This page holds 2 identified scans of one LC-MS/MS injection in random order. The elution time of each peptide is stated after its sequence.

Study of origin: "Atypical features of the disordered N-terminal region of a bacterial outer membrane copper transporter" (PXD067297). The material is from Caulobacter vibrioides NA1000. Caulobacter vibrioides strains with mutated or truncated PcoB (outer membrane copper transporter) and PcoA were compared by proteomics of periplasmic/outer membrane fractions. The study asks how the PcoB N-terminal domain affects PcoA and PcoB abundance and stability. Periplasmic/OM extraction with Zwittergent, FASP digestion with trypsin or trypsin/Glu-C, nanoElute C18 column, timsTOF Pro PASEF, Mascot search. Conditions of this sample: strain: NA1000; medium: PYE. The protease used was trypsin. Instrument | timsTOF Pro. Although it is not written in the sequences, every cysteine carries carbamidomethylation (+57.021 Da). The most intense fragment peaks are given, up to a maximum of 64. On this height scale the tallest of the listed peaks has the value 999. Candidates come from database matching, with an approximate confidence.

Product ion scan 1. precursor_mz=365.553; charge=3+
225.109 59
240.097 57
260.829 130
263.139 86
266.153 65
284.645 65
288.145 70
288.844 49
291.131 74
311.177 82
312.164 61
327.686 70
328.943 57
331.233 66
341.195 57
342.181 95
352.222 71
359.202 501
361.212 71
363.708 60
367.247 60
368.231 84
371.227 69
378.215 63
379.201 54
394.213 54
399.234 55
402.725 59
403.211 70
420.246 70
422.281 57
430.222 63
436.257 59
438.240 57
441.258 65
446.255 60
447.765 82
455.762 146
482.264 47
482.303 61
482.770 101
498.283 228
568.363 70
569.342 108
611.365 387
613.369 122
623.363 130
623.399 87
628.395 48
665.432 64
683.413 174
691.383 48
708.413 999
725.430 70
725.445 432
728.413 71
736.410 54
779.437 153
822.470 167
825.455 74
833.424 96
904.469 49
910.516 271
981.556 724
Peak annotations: y3 +PSR = 359.20, y5 +LR = 628.40, y6 +P = 725.45, y7 2+ +N = 420.25, y8 +A = 910.52, y8 2+ = 455.76, y9 +A = 981.56, y3-H2O = 341.20, y3-NH3 = 342.18, y4-NH3 = 498.28, y5-NH3 = 611.37, y6-NH3 = 708.41, y7-NH3 = 822.47, y9-NH3 2+ = 482.77, internal-PLR = 367.25
Best match: LAANPLRPSR (confidence 0.99)
RT: 18.5 min

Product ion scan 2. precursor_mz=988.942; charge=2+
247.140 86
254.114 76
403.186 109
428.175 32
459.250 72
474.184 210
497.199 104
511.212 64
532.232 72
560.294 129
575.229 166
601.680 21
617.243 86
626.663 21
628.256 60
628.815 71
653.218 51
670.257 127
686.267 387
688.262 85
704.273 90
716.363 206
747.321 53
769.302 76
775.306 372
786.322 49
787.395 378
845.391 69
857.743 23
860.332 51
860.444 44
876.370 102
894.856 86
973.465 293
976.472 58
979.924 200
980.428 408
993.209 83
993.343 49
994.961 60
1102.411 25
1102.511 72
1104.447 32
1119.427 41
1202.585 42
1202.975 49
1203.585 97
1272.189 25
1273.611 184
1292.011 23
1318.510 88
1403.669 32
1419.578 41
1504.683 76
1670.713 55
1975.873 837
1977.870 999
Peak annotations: y6 = 716.36, y7 +A = 787.40, y9 +N(+0.98)A = 973.47, y11 +TQ = 1202.59, y12 +A = 1273.61, b5 = 474.18, b6 +T = 575.23, b7 +E = 704.27, b8 +A = 775.31, b9 +T = 876.37, b11 +QN(+0.98) = 1119.43, b15 = 1419.58, b7-H2O = 686.27, b11-NH3 = 1102.41, a8 = 747.32, precursor-H2O 2+ = 979.92, precursor-NH3 2+ = 980.43, internal-TEAT = 403.19
Best match: ASDAETEATQN(+0.98)AAGTTFYK (confidence 0.98)
RT: 24.7 min